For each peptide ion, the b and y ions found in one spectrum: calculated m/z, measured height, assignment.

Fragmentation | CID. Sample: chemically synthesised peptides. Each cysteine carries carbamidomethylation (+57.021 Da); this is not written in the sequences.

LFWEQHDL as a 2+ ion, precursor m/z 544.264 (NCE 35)
247.1288 2 y2
261.1598 29 b2
384.1878 6 y3
414.1878 18 y6++
421.2032 1 b6++
447.2391 8 b3
478.7167 29 b7++
487.7220 33 y7++
512.2463 13 y4
576.2817 5 b4
641.2889 23 y5
704.3402 2 b5
827.3682 100 y6
841.3992 3 b6
956.4261 3 b7
974.4366 6 y7

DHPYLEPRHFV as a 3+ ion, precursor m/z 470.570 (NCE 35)
253.0931 46 b2
265.1547 7 y2
328.1874 73 y5++
402.2136 2 y3
426.6980 3 b7++
449.2507 5 y7++
504.7485 2 b8++
513.2092 1 b4
530.7823 5 y8++
573.2780 20 b9++
579.3087 100 y9++
626.2933 3 b5
646.8122 12 b10++
647.8382 14 y10++
655.3674 29 y5
755.3359 17 b6
784.4100 3 y6
897.4941 5 y7

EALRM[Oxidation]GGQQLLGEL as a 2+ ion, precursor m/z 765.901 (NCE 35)
261.1445 1 y2
318.1660 4 y3
430.2082 1 b8++
431.2500 8 y4
470.2722 4 b4
494.2375 5 b9++
544.3341 7 y5
550.7795 29 b10++
607.3215 49 b11++
609.3190 5 y11++
617.3076 5 b5
635.8323 16 b12++
665.8610 7 y12++
672.3926 7 y6
674.3290 2 b6
700.3536 100 b13++
701.3796 3 y13++
731.3505 3 b7
800.4512 2 y7
857.4727 2 y8
859.4091 8 b8
914.4942 3 y9
987.4677 10 b9
1061.5295 3 y10
1100.5518 22 b10
1213.6357 18 b11
1217.6307 2 y11
1270.6572 4 b12

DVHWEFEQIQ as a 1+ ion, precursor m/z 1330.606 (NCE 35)
538.2408 4 b4
667.2834 12 b5
814.3519 12 b6
943.3945 22 b7
979.4520 3 y7
1071.4530 57 b8
1116.5109 8 y8
1184.5371 100 b9
1215.5793 5 y9

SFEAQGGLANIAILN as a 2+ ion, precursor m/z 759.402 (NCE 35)
235.1077 3 b2
246.1448 15 y2
359.2289 12 y3
364.1503 12 b3
430.2660 15 y4
435.1874 18 b4
543.3501 9 y5
563.2460 61 b5
620.2675 15 b6
657.3930 33 y6
677.2889 18 b7
728.4301 48 y7
790.3730 73 b8
841.5142 9 y8
861.4101 64 b9
898.5356 6 y9
955.5571 45 y10
975.4531 21 b10
1083.6157 12 y11
1088.5371 67 b11
1154.6528 9 y12
1159.5742 88 b12
1272.6583 100 b13

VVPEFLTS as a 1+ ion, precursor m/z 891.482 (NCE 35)
467.2500 1 y4
572.3079 5 b5
685.3920 35 b6
693.3454 100 y6
786.4396 29 b7

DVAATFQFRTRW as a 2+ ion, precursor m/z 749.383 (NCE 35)
286.1397 3 b3
357.1768 1 b4
361.1983 1 y2
458.2245 1 b5
462.2459 3 y3
571.2987 1 y8++
606.8173 2 y9++
642.3358 4 y10++
647.3386 20 b11++
691.8701 100 y11++
1036.5210 3 b9

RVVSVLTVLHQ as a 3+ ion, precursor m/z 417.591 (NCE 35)
142.5713 6 y2++
147.0764 15 y1
199.1133 6 y3++
248.6475 15 y4++
271.1765 9 b5++
284.1353 9 y2
299.1714 32 y5++
327.7185 62 b6++
355.2452 35 b3
378.2423 47 b7++
397.2194 100 y3
427.7766 21 b8++
442.2773 6 b4
484.3186 18 b9++
496.2878 26 y4
498.2979 3 y9++
541.3456 82 b5
547.8320 6 y10++
552.8480 76 b10++
597.3355 56 y5
654.4297 21 b6
710.4196 3 y6
755.4774 9 b7

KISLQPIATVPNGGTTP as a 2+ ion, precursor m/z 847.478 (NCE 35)
329.2183 1 b3
442.3024 3 b4
570.3610 16 b5
574.8555 1 b11++
643.3046 73 y7
660.3877 1 b13++
667.4138 2 b6
688.8984 1 b14++
739.4223 6 b15++
742.3730 17 y8
780.4978 61 b7
789.9461 53 b16++
851.5349 3 b8
914.4578 10 y10
952.5826 20 b9
1027.5419 1 y11
1051.6510 100 b10
1124.5946 24 y12
1148.7037 1 b11
1252.6532 2 y13
1262.7467 4 b12
1319.7682 2 b13
1376.7897 2 b14
1452.7693 1 y15
1477.8373 6 b15

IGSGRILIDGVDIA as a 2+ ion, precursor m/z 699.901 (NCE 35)
318.1660 3 y3
463.2769 2 b9++
471.2674 2 b5
474.2558 2 y5
491.7876 2 b10++
541.3218 6 b11++
542.8217 12 y10++
571.3324 2 y11++
584.3515 11 b6
589.2828 7 y6
598.8353 100 b12++
614.8484 2 y12++
643.3591 2 y13++
655.3774 72 b13++
810.5196 30 b8
815.4509 2 y8
925.5466 16 b9
928.5350 1 y9
982.5680 2 b10
1081.6365 22 b11
1084.6361 2 y10
1196.6633 21 b12

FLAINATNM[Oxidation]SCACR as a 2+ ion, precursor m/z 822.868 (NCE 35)
261.1598 13 b2
332.1969 26 b3
335.1496 12 y2
406.1867 16 y3
445.2809 11 b4
508.1913 1 y8++
543.7099 4 y9++
559.3239 8 b5
566.2173 22 y4
600.7314 10 y10++
630.3610 11 b6
653.2494 42 y5
657.2734 31 y11++
692.7919 31 y12++
731.4086 8 b7
749.3340 4 y13++
800.2848 31 y6
845.4516 4 b8
914.3277 57 y7
992.4870 10 b9
1015.3754 81 y8
1079.5190 5 b10
1086.4125 59 y9
1200.4554 100 y10
1239.5497 5 b11
1310.5868 6 b12
1313.5396 11 y11
1384.5767 9 y12
1470.6174 7 b13

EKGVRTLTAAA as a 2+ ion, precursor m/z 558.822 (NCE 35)
161.0921 1 y2
232.1292 2 y3
258.1448 2 b2
333.1768 4 y4
414.2347 2 b4
430.2534 1 y9++
443.2613 4 b8++
478.7798 19 b9++
494.3009 18 y10++
514.2984 100 b10++
547.3086 5 y6
570.3358 3 b5
671.3835 1 b6
703.4097 9 y7
784.4676 10 b7
802.4781 2 y8
859.4996 31 y9
885.5153 5 b8
956.5524 6 b9

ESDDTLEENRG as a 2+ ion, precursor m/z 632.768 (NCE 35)
232.1404 5 y2
332.1089 2 b3
346.1833 26 y3
409.7038 1 y7++
447.1358 6 b4
467.2173 3 y8++
475.2259 66 y4
524.7307 3 y9++
548.1835 12 b5
568.2467 18 y10++
595.2520 40 b10++
604.2686 100 y5
661.2675 12 b6
717.3526 44 y6
790.3101 12 b7
818.4003 16 y7
919.3527 6 b8
933.4272 6 y8
1033.3956 2 b9
1048.4541 7 y9

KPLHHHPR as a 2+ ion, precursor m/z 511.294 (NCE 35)
175.1190 5 y1
226.1550 6 b2
272.1717 22 y2
273.6484 3 y4++
339.2391 7 b3
342.1779 18 y5++
375.7115 2 b6++
398.7199 14 y6++
409.2306 25 y3
424.2379 8 b7++
447.2463 100 y7++
476.2980 21 b4
546.2896 31 y4
613.3569 11 b5
683.3484 52 y5
750.4158 14 b6
796.4325 17 y6
847.4686 5 b7
893.4853 16 y7